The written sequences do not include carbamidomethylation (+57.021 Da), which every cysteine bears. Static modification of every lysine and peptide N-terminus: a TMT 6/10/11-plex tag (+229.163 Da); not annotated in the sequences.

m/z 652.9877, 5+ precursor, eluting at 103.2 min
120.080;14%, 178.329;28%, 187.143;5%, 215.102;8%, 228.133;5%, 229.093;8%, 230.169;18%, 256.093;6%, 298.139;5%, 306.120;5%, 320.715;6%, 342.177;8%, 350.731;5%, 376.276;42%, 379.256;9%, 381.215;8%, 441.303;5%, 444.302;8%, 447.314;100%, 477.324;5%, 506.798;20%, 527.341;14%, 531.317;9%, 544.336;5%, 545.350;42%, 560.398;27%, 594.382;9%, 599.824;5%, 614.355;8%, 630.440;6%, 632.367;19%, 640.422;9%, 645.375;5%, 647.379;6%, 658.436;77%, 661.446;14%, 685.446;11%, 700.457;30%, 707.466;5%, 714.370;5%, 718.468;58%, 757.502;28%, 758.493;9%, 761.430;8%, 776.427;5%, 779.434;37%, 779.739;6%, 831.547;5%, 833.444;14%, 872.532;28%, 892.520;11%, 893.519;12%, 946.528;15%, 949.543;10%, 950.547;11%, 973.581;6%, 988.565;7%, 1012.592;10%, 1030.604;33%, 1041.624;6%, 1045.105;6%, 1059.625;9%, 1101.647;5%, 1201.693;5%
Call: TLTIVDTGIGMTKADLINNLGTIAK
How sure: about even, 50%
Other contenders: TLTLVDTGIGMTKADLINNLGTIAK, about even, 50%
Leucine and isoleucine cannot be told apart here.
Observed mass: 3259.902 Da
Matched peaks for the leading candidate: 215.10 = VD internal | 228.13 = IN internal | 229.09 = NN internal | 230.17 = tag ion | 342.18 = INN internal | 350.73 = y(5)-H2O 2+ | 376.28 = y(1) | 444.30 = b(2) | 447.31 = y(2) | 527.34 = b(3)-H2O | 545.35 = b(3) | 560.40 = y(3) | 630.44 = a(4) | 640.42 = b(4)-H2O | 645.38 = TKAD internal | 647.38 = GMTK internal | 658.44 = b(4) | 661.45 = y(4) | 700.46 = y(5)-H2O | 718.47 = y(5) | 757.50 = b(5) | 831.55 = y(6) | 872.53 = b(6) | 973.58 = b(7) | 988.57 = b(15) 2+ | 1012.59 = b(8)-H2O | 1030.60 = b(8) | 1041.62 = y(8)-H2O | 1045.11 = b(16) 2+ | 1101.65 = b(17) 2+

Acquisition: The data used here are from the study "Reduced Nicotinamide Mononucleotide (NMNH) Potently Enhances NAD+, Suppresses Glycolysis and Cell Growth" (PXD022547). The material is from Homo sapiens. Sample details: material: cultured cells. Proteins were proteolysed with trypsin. Instrument and fragmentation method: Orbitrap Fusion Lumos, HCD.